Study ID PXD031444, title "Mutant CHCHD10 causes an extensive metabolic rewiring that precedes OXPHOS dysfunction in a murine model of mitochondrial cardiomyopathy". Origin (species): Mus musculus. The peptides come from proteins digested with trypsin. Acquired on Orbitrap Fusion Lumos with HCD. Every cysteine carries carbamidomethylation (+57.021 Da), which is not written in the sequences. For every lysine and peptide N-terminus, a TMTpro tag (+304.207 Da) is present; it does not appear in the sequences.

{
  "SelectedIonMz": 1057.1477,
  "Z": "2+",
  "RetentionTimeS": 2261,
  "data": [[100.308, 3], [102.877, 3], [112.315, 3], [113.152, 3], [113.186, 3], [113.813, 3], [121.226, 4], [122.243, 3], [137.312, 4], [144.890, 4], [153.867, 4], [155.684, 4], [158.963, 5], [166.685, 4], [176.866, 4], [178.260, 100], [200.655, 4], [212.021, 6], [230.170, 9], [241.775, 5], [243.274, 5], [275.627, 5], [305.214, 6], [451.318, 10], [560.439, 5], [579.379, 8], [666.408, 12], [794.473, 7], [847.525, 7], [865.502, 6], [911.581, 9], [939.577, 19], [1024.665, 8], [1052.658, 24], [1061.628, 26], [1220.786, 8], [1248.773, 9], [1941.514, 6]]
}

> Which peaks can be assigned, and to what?
* 305.214 = whole tag
* 451.318 = y1
* 579.379 = y2
* 666.408 = y3
* 794.473 = y4
* 847.525 = y10^2
* 865.502 = y5
* 911.581 = a3
* 939.577 = b3
* 1024.665 = a4
* 1052.658 = b4
* 1061.628 = y7
* 1220.786 = a6
* 1248.773 = b6

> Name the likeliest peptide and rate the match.
1. DSKLPVAQSQK (99%)